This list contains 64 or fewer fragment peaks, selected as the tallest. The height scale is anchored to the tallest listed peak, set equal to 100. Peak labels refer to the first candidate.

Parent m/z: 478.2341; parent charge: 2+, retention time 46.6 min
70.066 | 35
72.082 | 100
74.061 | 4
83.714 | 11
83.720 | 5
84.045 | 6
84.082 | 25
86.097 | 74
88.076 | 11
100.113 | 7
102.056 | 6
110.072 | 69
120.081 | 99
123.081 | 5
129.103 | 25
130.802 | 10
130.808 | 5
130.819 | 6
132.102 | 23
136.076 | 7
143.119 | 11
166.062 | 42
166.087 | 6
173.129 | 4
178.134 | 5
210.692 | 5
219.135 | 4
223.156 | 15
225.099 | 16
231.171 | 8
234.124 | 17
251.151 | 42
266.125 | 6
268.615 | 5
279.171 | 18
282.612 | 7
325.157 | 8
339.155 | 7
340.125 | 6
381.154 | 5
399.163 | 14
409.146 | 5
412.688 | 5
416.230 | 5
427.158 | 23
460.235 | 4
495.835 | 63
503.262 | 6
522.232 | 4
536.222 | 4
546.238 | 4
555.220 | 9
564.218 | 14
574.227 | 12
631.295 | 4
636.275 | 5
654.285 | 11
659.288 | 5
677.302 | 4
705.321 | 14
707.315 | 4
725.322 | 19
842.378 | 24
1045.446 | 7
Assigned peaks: 132.10 y1; 279.17 y2; 416.23 y3; 503.26 y4; 705.32 y6; 842.38 y7; 251.15 b2; 677.30 b6; 339.16 b6(2+); 412.69 b7(2+); 522.23 b5-H2O; 659.29 b6-H2O; 223.16 a2; 340.13 internal HSD; 427.16 internal HSDS; 86.10 immonium L/I; 110.07 immonium H; 120.08 immonium F
Proposed sequence: IHSDSHFL
Posterior probability: 99%
Modified residues: none; Calculated mass: 954.4559 Da; Share of listed intensity explained: 43%; Backbone bonds with an ion: 6 of 7; Protein match: 1-phosphatidylinositol 3-phosphate 5-kinase (PIKFYVE, Q9Y2I7)

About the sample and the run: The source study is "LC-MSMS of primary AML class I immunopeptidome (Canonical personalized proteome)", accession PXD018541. The origin of the sample is Homo sapiens. Experimental condition: material: leukemic blasts; clinical group: acute myeloid leukemia; extract: MHC class I peptides. The peptides went into the measurement without being digested by a protease. The mass spectrometer was Q Exactive HF.